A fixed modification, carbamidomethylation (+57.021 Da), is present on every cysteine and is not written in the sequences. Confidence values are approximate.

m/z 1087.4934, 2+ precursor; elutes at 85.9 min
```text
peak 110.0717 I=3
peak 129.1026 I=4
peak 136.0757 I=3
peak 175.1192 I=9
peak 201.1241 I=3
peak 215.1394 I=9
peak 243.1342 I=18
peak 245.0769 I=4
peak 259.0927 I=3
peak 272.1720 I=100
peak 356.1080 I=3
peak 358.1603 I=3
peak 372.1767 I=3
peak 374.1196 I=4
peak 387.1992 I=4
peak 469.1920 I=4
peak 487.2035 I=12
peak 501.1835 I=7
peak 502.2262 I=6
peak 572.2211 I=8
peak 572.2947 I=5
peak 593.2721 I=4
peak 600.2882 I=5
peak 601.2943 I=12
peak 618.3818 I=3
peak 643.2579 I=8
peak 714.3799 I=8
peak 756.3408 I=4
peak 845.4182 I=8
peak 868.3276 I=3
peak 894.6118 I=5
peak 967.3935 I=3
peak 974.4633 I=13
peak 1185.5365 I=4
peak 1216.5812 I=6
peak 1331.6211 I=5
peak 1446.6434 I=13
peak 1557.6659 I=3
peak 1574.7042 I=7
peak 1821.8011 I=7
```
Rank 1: LEEDLQDDEIEMLVDDPR
Conf.: confident
Mods: none
Chemical formula: C90H144N22O38S
Monoisotopic mass: 2172.9733 Da
Intensity explained: 80%
Protein match: FERM domain-containing protein 6 (FRMD6, Q96NE9)
Species: Homo sapiens
Observed mass: 2172.972 Da
Fragment annotation: 175.1192 [y(1)], 215.1394 [a(2)], 243.1342 [b(2)], 245.0769 [int. ED], 259.0927 [int. EE], 272.1720 [y(2)], 356.1080 [int. EED-H2O], 358.1603 [int. EDL], 372.1767 [b(3)], 374.1196 [int. EED], 387.1992 [y(3)], 469.1920 [b(4)-H2O], 487.2035 [b(4)], 502.2262 [y(4)], 572.2947 [a(5)], 600.2882 [b(5)], 601.2943 [y(5)], 714.3799 [y(6)], 845.4182 [y(7)], 974.4633 [y(8)], 1216.5812 [y(10)], 1331.6211 [y(11)], 1446.6434 [y(12)], 1557.6659 [y(13)-NH3], 1574.7042 [y(13)]

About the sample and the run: The sample was taken from Homo sapiens. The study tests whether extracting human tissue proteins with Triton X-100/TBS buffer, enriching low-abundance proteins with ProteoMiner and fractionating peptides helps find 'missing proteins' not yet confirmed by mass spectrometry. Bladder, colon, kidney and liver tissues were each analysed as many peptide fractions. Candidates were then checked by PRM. Sample details: material: bladder tissue; method: LC-MS/MS, Q Exactive HF. Proteins were subjected to digestion with trypsin. Tandem mass spectra were obtained by HCD.